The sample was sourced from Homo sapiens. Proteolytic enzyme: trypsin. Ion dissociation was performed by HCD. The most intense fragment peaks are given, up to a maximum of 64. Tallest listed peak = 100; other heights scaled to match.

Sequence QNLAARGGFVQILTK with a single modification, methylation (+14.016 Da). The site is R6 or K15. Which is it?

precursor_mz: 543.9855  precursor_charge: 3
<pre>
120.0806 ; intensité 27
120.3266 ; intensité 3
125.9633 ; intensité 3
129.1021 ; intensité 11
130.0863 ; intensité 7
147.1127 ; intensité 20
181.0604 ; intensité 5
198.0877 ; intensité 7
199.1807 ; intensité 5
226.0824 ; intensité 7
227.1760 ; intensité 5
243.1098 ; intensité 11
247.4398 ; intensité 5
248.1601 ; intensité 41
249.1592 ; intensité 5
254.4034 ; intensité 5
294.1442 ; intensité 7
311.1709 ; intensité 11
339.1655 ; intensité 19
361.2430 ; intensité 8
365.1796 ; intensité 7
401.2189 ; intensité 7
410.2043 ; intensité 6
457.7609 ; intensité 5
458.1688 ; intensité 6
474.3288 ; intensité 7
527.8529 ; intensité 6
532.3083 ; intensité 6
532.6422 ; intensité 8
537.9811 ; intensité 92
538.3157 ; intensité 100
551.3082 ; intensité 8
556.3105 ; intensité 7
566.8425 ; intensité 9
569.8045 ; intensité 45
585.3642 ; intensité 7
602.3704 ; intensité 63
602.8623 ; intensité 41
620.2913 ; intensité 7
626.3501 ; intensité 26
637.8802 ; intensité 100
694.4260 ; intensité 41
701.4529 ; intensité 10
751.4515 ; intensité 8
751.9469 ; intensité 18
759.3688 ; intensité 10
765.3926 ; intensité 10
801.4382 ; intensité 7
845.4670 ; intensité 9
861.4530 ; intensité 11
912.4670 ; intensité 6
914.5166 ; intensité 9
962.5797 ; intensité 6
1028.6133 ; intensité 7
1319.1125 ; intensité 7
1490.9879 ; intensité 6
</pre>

The evidence from y1 at 147.1127, y2 at 248.1601 and y6 at 701.4529 fits R6 and not K15. The modification lies on R6, hence QNLAAR[Methyl]GGFVQILTK.

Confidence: almost certain, 99%
Fragment annotation: 120.0806: F immonium; 129.1021: y1-H2O; 130.0863: y1-NH3; 147.1127: y1; 199.1807: internal-IL-CO; 226.0824: b2-NH3; 227.1760: internal-IL; 243.1098: b2; 248.1601: y2; 339.1655: b3-NH3; 361.2430: y3; 410.2043: b4-NH3; 474.3288: y4; 537.9811: parent-H2O³⁺; 538.3157: parent-NH3³⁺; 566.8425: y10²⁺; 569.8045: b11-H2O²⁺; 585.3642: y5-NH3; 602.3704: y11²⁺; 626.3501: b12-H2O²⁺; 637.8802: y12²⁺; 694.4260: y13²⁺; 701.4529: y6; 751.4515: y14²⁺; 765.3926: b8-NH3; 912.4670: b9-NH3; 962.5797: y9